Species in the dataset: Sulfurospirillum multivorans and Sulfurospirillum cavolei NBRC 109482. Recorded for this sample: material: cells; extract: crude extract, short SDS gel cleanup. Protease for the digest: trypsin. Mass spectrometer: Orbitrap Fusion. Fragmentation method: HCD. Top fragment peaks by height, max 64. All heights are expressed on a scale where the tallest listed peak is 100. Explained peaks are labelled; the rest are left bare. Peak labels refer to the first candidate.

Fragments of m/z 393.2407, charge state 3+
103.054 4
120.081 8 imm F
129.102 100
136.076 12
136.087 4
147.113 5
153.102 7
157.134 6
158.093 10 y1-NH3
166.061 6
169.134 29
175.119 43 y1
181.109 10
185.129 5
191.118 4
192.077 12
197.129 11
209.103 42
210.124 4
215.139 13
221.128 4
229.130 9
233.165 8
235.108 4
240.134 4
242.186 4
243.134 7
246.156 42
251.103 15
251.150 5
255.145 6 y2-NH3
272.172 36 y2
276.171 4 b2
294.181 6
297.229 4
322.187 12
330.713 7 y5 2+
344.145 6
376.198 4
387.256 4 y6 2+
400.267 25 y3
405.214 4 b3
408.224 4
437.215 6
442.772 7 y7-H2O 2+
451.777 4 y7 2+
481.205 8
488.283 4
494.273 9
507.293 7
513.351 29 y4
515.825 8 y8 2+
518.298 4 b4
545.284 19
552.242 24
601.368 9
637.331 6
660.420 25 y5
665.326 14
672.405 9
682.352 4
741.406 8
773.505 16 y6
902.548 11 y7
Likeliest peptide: FKELFLKPR, 0.99
Mods: none
Calculated monoisotopic mass: 1176.7019 Da
Error: -1.4 ppm
Matched intensity: 32%
Backbone bonds with an ion: 8 of 8
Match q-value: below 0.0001